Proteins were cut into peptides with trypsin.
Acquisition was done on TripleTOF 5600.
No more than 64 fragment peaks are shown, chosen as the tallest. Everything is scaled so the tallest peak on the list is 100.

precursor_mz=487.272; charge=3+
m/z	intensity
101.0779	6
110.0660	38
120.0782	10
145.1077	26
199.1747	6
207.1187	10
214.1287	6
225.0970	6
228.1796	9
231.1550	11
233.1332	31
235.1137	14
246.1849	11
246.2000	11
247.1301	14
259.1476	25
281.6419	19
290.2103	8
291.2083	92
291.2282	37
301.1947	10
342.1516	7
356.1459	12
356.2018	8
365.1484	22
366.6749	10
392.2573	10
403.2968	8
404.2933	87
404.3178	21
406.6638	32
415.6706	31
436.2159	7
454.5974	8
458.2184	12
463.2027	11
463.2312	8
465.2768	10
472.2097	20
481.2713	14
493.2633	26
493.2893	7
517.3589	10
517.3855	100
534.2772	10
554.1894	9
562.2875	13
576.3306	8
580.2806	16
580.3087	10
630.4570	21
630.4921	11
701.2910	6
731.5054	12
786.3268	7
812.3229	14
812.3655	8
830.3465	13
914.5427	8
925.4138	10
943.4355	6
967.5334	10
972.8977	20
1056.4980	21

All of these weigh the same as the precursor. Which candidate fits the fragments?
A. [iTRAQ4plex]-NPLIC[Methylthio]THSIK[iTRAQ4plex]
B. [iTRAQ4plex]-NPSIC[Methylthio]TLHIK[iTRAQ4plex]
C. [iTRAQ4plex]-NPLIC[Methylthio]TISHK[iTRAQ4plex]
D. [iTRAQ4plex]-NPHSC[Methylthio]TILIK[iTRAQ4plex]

[iTRAQ4plex]-NPHSC[Methylthio]TILIK[iTRAQ4plex], candidate D.

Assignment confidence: secure
Assignments: y1 = 291.2083 | y2 = 404.2933 | y3 = 517.3855 | y4 = 630.4570 | y5 = 731.5054 | y7 = 967.5334 | b1 = 259.1476 | b2 = 356.2018 | b3 = 493.2633 | b3^2 = 247.1301 | b4 = 580.2806 | b5^2 = 365.1484 | b6 = 830.3465 | b6^2 = 415.6706 | b7 = 943.4355 | b7^2 = 472.2097 | b8 = 1056.4980 | b4-H2O = 562.2875 | b4-H2O^2 = 281.6419 | b5-H2O^2 = 356.1459 | b6-H2O = 812.3229 | b6-H2O^2 = 406.6638 | b7-H2O = 925.4138 | b7-H2O^2 = 463.2027 | a1 = 231.1550 | a3 = 465.2768 | p-H2O^3 = 481.2713 | internal-HS = 225.0970 | tag ion = 145.1077